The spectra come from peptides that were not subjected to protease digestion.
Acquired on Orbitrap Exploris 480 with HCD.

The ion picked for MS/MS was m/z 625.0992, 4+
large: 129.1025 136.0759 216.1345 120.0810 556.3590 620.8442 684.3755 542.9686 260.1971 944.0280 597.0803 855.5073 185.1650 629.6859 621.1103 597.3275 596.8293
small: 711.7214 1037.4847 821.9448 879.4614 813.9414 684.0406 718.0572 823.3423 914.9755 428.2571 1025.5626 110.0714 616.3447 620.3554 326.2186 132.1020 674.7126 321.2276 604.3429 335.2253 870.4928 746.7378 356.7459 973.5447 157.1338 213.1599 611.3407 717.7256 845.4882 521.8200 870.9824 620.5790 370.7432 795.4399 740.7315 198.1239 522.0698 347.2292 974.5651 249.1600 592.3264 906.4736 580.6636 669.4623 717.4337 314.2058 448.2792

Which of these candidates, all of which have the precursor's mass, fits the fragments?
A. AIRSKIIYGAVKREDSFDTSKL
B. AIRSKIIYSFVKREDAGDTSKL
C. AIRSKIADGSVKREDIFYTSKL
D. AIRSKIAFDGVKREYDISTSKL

Answer: C, AIRSKIADGSVKREDIFYTSKL.

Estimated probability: 0.99
Marked peaks:
120.0810 → imm F
132.1020 → y1
136.0759 → imm Y
157.1338 → a2
198.1239 → internal SK-H2O
216.1345 → internal SK
260.1971 → y2
326.2186 → b6-H2O²⁺
335.2253 → b6²⁺
347.2292 → y3
370.7432 → b7²⁺
428.2571 → b4
448.2792 → y4
542.9686 → b15³⁺
556.3590 → b5
580.6636 → b16³⁺
611.3407 → y5
620.8442 → p-NH3⁴⁺
629.6859 → b17³⁺
684.0406 → b18³⁺
684.3755 → b18³⁺+i
717.7256 → b19³⁺
718.0572 → b19³⁺+i
746.7378 → b20³⁺
813.9414 → b15²⁺
821.9448 → y14²⁺
855.5073 → b8
870.4928 → b16²⁺
879.4614 → y15²⁺
906.4736 → y16-NH3²⁺
914.9755 → y16²⁺
944.0280 → b17²⁺
1025.5626 → b18²⁺